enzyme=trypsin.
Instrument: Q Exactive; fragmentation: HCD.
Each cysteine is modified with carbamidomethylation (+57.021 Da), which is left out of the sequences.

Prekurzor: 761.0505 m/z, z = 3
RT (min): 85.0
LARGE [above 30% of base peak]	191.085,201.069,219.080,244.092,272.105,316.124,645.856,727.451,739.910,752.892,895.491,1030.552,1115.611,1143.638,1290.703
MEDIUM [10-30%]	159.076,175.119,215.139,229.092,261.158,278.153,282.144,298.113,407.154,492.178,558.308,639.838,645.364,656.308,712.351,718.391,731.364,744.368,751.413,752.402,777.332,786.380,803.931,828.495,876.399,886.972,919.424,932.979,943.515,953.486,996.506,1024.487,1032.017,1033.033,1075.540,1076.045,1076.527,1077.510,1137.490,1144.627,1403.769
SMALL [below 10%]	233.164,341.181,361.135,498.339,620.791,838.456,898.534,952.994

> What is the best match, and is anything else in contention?
1. MSASDPTTSIFLSDTPNQIKK (confidence 99%)

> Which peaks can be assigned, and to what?
727.451 (y6+); 828.495 (y7+); 943.515 (y8+); 1030.552 (y9+); 1143.638 (y10+); 1290.703 (y11+); 645.856 (y11++); 1403.769 (y12+); 895.491 (y16++); 952.994 (y17++); 996.506 (y18++); 1032.017 (y19++); 1075.540 (y20++); 219.080 (b2+); 492.178 (b5+); 498.339 (y4-H2O+); 838.456 (y15-NH3++); 886.972 (y16-NH3++); 201.069 (b2-H2O+); 272.105 (b3-H2O+); 191.085 (a2+); 159.076 (internal SA); 233.164 (internal IF-CO); 261.158 (internal IF); 361.135 (internal SASD); 1076.045 (y20++ isotope)

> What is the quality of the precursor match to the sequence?
Taking 761.0509 as the calculated m/z, the error equals -0.5 ppm.

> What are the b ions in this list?
b2 and b5.

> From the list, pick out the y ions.
y6, y7, y8, y9, y10, y11, y12, y16, y17, y18, y19 and y20.